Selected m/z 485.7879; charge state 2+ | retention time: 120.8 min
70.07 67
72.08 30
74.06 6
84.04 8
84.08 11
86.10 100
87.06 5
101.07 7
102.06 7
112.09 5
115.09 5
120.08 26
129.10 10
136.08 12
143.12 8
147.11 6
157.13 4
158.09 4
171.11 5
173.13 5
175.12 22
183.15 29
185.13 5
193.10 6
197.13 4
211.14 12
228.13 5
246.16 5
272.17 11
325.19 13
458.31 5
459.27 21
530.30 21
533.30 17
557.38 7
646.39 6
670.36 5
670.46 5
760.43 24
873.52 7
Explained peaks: y1 +R at 175.12; y2 +A at 246.16; y5 +SLS at 533.30; y6 +I at 646.39; y7 +N at 760.43; y8 +L at 873.52; b2 +PL at 211.14; b3 +N at 325.19; y1-NH3 at 158.09; a2 at 183.15; internal-LN at 228.13; immonium P at 70.07; immonium L/I at 86.10; immonium N at 87.06; immonium R-NH3 at 112.09
Peptide matches: {"PLNISLSAR": 0.99}
Calculated mass: 969.5607 Da
Cleavages seen: 6 of 8
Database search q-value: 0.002
Precursor neutral mass: 969.561 Da
Residues the ladder does not order: S5-S7

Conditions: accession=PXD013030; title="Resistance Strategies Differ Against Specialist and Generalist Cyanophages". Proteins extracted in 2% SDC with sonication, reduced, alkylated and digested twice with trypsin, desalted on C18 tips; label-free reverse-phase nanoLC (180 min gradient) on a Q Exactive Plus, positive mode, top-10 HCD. Conditions of this sample: organism: Synechococcus; treatment: cyanophage infection. Proteins were cut into peptides with trypsin. Precursors were fragmented using HCD.